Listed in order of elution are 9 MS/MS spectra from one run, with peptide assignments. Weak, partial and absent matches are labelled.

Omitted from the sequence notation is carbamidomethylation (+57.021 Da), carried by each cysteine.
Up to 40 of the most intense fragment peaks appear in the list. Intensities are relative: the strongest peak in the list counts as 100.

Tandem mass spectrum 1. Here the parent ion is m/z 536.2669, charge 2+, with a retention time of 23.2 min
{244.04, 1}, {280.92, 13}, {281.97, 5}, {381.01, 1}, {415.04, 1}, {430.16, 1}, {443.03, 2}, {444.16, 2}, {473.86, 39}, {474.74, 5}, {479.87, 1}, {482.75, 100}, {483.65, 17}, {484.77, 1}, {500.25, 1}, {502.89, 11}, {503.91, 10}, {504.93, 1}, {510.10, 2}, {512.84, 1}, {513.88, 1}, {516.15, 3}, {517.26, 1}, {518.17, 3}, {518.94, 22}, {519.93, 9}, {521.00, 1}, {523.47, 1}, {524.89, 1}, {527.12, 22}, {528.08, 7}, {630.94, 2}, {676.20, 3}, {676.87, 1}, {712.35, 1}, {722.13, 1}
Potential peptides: no confident match

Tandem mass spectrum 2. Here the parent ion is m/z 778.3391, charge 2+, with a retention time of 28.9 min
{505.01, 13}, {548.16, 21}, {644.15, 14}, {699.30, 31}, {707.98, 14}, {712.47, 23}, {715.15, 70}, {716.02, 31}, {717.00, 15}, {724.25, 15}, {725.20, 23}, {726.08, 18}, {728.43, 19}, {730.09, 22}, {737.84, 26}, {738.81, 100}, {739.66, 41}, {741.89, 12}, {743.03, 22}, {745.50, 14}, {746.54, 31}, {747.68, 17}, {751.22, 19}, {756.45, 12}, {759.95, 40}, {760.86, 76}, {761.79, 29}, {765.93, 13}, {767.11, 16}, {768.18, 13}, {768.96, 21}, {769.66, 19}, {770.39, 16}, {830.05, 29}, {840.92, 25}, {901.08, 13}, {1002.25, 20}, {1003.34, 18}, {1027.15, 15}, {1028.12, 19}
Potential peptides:
1. SAM(+15.99)M(+15.99)TTADPLDNTR [40%]
Peak annotations: y4 505.01 | y12^2+ 699.30 | b7-H2O 707.98 | y6 715.15 | y6 isotope 716.02 | y9 1002.25

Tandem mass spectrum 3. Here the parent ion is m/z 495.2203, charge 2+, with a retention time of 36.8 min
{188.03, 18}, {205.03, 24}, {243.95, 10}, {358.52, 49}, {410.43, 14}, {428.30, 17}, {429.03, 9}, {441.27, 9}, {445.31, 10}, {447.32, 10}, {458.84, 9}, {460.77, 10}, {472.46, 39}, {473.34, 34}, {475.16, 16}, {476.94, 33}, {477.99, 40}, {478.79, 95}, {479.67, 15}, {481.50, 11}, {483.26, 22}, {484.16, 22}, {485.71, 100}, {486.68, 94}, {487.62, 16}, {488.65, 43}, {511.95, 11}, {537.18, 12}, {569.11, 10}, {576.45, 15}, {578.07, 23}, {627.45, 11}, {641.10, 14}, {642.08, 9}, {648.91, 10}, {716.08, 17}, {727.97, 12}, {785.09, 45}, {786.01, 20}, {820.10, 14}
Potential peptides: no confident match

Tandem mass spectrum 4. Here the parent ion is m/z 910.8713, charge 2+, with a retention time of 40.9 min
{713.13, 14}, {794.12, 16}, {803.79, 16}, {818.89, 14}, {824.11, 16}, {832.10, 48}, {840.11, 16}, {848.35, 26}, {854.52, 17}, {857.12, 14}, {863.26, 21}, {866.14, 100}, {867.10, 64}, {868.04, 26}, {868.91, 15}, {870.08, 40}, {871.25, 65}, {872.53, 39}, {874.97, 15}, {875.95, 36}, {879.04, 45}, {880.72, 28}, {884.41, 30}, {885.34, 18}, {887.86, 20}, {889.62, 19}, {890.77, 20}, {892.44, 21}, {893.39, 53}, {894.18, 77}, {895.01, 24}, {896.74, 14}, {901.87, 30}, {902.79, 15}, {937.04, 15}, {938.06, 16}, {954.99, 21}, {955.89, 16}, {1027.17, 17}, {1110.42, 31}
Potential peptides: no reliable match

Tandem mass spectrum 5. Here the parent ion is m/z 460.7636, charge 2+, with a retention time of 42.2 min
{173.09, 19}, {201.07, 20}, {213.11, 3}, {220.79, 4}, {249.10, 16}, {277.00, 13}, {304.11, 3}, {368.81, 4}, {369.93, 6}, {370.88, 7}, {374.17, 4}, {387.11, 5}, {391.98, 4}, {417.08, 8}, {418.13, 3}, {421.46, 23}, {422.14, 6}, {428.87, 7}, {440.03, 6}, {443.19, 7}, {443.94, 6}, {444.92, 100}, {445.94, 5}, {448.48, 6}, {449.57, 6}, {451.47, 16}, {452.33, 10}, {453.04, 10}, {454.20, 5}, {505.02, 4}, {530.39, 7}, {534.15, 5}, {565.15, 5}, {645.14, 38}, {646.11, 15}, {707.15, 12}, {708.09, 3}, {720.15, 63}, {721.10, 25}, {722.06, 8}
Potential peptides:
1. TVGEIVFR [25%]
Peak annotations: a2 173.09 | b2 201.07 | y2-H2O 304.11 | b4 387.11 | y3 421.46 | precursor-H2O^2+ 451.47 | y6 720.15 | y6 isotope 721.10

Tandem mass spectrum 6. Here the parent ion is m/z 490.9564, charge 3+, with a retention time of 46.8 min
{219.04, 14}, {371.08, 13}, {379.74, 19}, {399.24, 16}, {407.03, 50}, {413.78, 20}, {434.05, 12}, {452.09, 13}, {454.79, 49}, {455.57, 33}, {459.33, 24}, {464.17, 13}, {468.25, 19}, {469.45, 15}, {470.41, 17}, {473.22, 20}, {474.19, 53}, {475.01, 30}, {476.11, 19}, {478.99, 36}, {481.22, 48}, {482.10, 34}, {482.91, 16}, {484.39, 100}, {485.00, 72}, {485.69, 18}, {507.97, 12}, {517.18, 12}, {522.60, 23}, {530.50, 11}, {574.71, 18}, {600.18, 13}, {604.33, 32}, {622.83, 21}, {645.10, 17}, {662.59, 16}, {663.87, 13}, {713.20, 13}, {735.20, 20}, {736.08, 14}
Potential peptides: unidentified

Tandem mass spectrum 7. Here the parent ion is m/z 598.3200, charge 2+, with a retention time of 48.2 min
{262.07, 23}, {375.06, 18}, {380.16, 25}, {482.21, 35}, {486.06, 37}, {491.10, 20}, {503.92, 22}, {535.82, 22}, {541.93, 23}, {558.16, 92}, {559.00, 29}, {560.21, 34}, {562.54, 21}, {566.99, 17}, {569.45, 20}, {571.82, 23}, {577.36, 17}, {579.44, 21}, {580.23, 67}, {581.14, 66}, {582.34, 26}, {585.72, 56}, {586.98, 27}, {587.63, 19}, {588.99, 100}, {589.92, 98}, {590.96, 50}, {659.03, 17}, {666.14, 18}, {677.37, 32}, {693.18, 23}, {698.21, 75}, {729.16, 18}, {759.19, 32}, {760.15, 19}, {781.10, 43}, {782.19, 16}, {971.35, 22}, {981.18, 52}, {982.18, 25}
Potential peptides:
1. LTSLDQYISR [70%]
Peak annotations: y2 262.07 | y3 375.06 | y8^2+ 491.10 | precursor-H2O^2+ 588.99 | y5 666.14 | y6 781.10 | y6 isotope 782.19 | y8 981.18 | y8 isotope 982.18

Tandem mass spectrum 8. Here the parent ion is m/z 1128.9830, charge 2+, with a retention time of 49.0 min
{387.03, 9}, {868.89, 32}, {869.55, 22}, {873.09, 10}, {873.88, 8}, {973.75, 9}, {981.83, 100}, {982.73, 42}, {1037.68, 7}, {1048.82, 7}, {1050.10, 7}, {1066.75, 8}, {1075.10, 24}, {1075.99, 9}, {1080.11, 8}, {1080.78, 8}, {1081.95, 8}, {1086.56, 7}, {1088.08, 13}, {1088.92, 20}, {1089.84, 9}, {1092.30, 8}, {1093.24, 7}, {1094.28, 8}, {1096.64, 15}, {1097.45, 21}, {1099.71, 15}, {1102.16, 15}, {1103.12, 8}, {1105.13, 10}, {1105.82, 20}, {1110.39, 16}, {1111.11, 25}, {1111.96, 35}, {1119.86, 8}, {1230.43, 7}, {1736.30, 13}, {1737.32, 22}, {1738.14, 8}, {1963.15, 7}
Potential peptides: unknown

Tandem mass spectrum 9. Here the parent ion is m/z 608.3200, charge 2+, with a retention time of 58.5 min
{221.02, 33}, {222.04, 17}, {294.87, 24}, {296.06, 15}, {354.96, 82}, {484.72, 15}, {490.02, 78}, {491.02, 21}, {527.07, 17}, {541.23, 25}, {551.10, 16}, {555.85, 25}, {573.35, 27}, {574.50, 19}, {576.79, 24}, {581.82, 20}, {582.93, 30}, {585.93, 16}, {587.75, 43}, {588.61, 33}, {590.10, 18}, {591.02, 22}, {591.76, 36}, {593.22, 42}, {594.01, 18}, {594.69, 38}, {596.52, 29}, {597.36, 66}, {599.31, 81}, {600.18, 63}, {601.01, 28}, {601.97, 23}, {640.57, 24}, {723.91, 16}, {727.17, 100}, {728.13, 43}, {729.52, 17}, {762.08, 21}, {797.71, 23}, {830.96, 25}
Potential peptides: unknown

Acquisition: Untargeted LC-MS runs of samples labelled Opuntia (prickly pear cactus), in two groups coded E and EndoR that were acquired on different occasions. The peptides result from digestion with trypsin. Fragmentation technique: CID. The fragment scans are low resolution (about ±0.5 m/z).